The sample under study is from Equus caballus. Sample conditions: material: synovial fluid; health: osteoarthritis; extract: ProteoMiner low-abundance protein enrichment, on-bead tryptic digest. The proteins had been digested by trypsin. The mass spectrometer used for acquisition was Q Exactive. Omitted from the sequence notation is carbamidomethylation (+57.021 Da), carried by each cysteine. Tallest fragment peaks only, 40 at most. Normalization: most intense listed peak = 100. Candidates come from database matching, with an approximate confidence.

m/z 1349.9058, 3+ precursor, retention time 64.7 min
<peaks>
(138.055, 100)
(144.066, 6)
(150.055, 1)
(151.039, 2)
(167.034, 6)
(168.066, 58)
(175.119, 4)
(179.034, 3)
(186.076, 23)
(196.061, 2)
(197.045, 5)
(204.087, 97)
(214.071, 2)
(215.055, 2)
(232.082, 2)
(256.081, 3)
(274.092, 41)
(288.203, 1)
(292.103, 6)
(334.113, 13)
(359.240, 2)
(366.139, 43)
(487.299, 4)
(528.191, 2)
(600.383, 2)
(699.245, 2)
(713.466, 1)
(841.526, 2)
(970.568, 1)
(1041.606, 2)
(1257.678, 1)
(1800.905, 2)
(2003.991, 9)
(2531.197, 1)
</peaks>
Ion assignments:
* 175.119 = y1 +R
* 288.203 = y2 +I
* 359.240 = y3 +A
* 487.299 = y4 +Q
* 600.383 = y5 +I
* 713.466 = y6 +L
* 841.526 = y7 +Q
* 970.568 = y8 +E
* 1041.606 = y9 +A
* 1257.678 = y11 +SE
* 138.055 = oxonium HexNAc fragment
* 144.066 = oxonium HexNAc fragment
* 168.066 = oxonium HexNAc-2H2O
* 186.076 = oxonium HexNAc-H2O
* 204.087 = oxonium HexNAc
* 274.092 = oxonium NeuAc-H2O
* 292.103 = oxonium NeuAc
* 366.139 = oxonium HexHexNAc
* 528.191 = oxonium Hex2HexNAc
* 1800.905 = Y0
* 2003.991 = Y1
Candidate peptides:
  AEN(HexNAc5Hex4NeuAc2)QTSEAEQLIQAIR with an M+1 precursor 90%
Elemental formula: C160H264N30O90
Theoretical neutral mass: 4045.7004 Da
Neutral mass: 4046.696 Da (M+1 peak)
Residues whose order the peaks leave open: A1-T5, S6-E7